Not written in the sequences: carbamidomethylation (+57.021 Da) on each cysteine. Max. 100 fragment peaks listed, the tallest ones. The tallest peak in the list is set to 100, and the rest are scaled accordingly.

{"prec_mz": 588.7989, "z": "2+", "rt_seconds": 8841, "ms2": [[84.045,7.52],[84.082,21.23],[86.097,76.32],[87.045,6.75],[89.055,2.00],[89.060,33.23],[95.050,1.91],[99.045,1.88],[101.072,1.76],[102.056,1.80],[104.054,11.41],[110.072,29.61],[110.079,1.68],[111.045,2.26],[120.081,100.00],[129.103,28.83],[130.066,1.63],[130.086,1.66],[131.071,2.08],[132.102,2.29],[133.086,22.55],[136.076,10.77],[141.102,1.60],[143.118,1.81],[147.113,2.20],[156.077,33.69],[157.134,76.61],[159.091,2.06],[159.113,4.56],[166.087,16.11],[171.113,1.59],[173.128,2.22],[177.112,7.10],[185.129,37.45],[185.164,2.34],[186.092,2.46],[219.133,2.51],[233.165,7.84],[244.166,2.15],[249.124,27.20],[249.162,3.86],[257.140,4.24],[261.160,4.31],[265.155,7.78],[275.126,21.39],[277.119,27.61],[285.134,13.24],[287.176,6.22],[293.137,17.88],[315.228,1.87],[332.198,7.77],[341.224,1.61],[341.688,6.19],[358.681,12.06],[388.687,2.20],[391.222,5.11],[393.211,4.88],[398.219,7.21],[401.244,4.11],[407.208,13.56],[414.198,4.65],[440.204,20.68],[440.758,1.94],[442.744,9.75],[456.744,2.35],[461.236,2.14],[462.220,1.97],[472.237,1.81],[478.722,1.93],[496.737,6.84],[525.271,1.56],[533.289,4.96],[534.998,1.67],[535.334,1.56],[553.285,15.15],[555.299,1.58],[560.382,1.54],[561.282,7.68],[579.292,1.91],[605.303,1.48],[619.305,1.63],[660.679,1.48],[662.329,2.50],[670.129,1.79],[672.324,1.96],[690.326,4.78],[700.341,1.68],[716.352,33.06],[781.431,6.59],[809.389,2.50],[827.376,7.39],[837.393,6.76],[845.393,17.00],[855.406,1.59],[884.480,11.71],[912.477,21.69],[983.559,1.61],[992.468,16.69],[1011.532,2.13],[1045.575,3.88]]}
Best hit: ALFEYIFHH
Reliability: confident, 99%
Runners-up: -
PTMs: none; Theoretical neutral mass: 1175.5764 Da; Mass error: +5.8 ppm; Explained intensity: 65%; Backbone bonds with an ion: 7 of 8; Protein match: Tetratricopeptide repeat protein 8 (TTC8, Q8TAM2); Position in protein: 194-202
Labelled peaks:
84.045 → immonium E-H2O
86.097 → immonium L/I
102.056 → immonium E
110.072 → immonium H
120.081 → immonium F
136.076 → immonium Y
156.077 → y1
157.134 → a2
185.129 → b2
233.165 → internal LF-CO
249.124 → internal FE-CO
257.140 → internal FH-CO
261.160 → internal LF
275.126 → y2-H2O
277.119 → internal FE
285.134 → internal FH
293.137 → y2
332.198 → b3
358.681 → y5^2
398.219 → internal IFH
414.198 → y6-H2O^2
440.204 → y3
461.236 → b4
496.737 → y7^2
553.285 → y4
561.282 → internal YIFH
716.352 → y5
827.376 → y6-H2O
845.393 → y6
992.468 → y7

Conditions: Species: Homo sapiens. Recorded for this sample: material: glioblastoma cell line cells. How were the ions fragmented? By HCD.